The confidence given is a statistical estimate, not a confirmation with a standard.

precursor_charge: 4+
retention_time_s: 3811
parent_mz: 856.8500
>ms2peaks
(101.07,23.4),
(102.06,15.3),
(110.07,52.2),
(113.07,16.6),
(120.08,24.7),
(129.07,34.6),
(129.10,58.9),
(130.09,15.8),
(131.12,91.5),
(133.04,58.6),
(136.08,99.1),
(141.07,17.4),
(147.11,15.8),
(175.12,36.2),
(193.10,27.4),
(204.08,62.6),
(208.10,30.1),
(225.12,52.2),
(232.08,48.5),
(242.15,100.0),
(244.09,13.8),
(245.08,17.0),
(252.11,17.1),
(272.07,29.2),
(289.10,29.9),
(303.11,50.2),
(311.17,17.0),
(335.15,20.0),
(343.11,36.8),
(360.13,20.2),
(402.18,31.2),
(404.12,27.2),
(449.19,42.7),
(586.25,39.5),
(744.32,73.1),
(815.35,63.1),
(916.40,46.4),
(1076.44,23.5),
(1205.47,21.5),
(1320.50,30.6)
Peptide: IQC[Carbamidomethyl]AAGYEQSEHNVC[Carbamidomethyl]QDIDEC[Carbamidomethyl]TAGTHNC[Carbamidomethyl]R with an M+1 precursor
Confidence in the match: about even, 45%
Next best: IQC[Carbamidomethyl]AAGYEQSEHN[Deamidated]VC[Carbamidomethyl]QDIDEC[Carbamidomethyl]TAGTHNC[Carbamidomethyl]R [less likely, 20%]; IQC[Carbamidomethyl]AAGYEQSEHNVC[Carbamidomethyl]Q[Deamidated]DIDEC[Carbamidomethyl]TAGTHNC[Carbamidomethyl]R [less likely, 10%]; IQC[Carbamidomethyl]AAGYEQ[Deamidated]SEHNVC[Carbamidomethyl]QDIDEC[Carbamidomethyl]TAGTHNC[Carbamidomethyl]R [less likely, 10%]
Source protein: EGF-containing fibulin-like extracellular matrix protein 1 (EFEMP1, Q12805) | Residues: 157-185 | Organism: Homo sapiens | Precursor neutral mass: 3423.371 Da (M+1 peak)
Ions assigned under the best match: b2+ 242.15 | immonium Y 136.08 | y6+ 744.32 | y7+ 815.35 | internal C[Carbamidomethyl]A-CO 204.08 | immonium C(cam) 133.04 | immonium H 110.07 | b2-NH3+ 225.12 | internal C[Carbamidomethyl]AA 303.11 | internal C[Carbamidomethyl]A 232.08 | y8+ 916.40 | y3+ 449.19 | y4+ 586.25 | y1+ 175.12 | internal AG 129.07 | b3+ 402.18 | y11+ 1320.50 | internal QC[Carbamidomethyl] 289.10 | internal C[Carbamidomethyl]QD 404.12 | y9+ 1076.44 | immonium Q 101.07 | y10+ 1205.47 | internal QC[Carbamidomethyl]A 360.13 | y2+ 335.15 | internal HN 252.11 | internal DE 245.08 | immonium E 102.06 | internal QD 244.09

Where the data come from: Source species: Homo sapiens. Recorded for this sample: strain: HUVEC (primary human umbilical vein endothelial cells); material: endothelial cells; extract: cytoplasmic protein fraction; treatment: untreated control; method: Q Exactive, data-dependent acquisition, label-free. Enzyme: trypsin. The fragments were produced by HCD.